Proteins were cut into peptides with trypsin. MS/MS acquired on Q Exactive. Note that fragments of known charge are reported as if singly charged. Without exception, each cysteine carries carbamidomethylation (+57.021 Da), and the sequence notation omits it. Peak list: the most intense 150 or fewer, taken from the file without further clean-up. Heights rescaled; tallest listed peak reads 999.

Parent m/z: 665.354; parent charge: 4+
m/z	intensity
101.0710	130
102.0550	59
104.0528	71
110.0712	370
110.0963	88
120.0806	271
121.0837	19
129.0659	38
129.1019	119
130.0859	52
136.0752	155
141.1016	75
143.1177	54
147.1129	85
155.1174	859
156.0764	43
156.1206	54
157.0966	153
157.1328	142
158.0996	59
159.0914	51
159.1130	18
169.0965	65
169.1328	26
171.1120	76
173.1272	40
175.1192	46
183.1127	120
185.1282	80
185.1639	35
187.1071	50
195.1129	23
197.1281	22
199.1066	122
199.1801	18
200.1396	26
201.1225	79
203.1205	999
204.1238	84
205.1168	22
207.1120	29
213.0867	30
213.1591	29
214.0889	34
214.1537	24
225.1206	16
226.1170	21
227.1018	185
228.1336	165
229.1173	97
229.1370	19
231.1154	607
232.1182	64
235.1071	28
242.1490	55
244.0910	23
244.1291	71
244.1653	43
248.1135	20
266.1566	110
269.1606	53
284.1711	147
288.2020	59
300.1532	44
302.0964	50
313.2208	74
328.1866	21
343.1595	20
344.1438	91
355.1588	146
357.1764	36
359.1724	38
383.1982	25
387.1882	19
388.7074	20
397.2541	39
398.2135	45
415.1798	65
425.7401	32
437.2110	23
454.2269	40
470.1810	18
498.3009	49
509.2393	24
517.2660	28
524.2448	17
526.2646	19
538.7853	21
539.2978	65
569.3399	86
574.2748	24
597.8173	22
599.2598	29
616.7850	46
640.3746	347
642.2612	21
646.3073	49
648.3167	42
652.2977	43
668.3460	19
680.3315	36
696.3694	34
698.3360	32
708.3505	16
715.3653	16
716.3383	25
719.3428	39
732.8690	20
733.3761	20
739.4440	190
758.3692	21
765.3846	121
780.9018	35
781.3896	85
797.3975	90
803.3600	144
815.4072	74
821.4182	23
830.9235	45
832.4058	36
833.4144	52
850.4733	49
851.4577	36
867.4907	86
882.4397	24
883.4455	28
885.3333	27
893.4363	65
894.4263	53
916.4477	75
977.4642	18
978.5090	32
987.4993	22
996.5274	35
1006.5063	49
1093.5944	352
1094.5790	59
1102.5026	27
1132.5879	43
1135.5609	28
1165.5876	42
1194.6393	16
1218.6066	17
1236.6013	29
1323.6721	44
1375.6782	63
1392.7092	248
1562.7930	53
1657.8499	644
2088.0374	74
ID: VMVGAIDVATHQIETPEQVAATLHK [secure, 99%]
Chemical formula: C116H192N32O37S; Theoretical neutral mass: 2657.3847 Da; Backbone bonds with an ion: 16 of 24; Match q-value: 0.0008; Precursor neutral mass: 2657.387 Da; Residues the ladder does not order: V1-M2, V3-I6, D7-T10, Q12-I13
Annotation: {"101.0710": "Imm-Q", "102.0550": "Imm-E", "104.0528": "Imm-M", "110.0712": "Imm-H", "129.1019": "y1-H2O", "130.0859": "y1-NH3", "147.1129": "y1", "203.1205": "a2", "204.1238": "a2 13C", "226.1170": "AAT-H2O internal", "228.1336": "VGA internal", "229.1370": "VGA internal 13C", "231.1154": "b2", "232.1182": "b2 13C", "242.1490": "GAI internal", "244.1291": "AAT internal", "284.1711": "y2", "300.1532": "AID internal", "328.1866": "IDV internal", "355.1588": "PEQ internal", "357.1764": "EQV internal", "359.1724": "MVGA internal", "387.1882": "DVAT internal", "397.2541": "y3", "425.7401": "y8-NH3++", "454.2269": "PEQV internal", "498.3009": "y4", "538.7853": "b11-H2O++", "569.3399": "y5", "597.8173": "y11++", "640.3746": "y6", "668.3460": "b13++", "732.8690": "b14++", "733.3761": "b14++ 13C", "739.4440": "y7", "850.4733": "y8-NH3", "851.4577": "y15++", "867.4907": "y8", "978.5090": "y18-NH3++", "996.5274": "y9", "1093.5944": "y10", "1094.5790": "b11", "1194.6393": "y11", "1323.6721": "y12", "2088.0374": "y19"}